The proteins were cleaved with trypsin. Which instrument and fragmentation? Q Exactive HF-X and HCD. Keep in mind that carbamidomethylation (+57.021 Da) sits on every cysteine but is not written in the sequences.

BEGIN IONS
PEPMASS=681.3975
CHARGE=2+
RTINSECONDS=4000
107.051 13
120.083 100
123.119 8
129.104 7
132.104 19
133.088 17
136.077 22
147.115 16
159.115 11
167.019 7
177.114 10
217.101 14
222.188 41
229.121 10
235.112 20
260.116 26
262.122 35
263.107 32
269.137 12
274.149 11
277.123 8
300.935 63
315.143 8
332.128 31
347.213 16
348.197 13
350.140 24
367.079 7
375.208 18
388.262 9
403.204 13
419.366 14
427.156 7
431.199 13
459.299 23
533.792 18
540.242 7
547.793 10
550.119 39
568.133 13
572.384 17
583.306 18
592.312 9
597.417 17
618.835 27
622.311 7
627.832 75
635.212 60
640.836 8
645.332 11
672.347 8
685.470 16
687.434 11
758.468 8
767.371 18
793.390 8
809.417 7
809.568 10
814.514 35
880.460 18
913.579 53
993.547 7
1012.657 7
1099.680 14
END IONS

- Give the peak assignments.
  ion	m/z
Imm-F	120.083
y8	913.579
y7	814.514
b2	263.107
b3-18	332.128
b3	350.140
y4	459.299
a2	235.112
y5	572.384
y6	685.470
y1	147.115
y10	1099.680
b4-18	431.199
y3	388.262
y9	1012.657
y1-18	129.104

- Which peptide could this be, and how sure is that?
  FDSVVELIAQLK
P(correct): 99%

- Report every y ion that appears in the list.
  y1, y3, y4, y5, y6, y7, y8, y9 and y10.

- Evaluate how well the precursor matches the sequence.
  The error is +14.8 ppm, given a calculated m/z of 681.3874.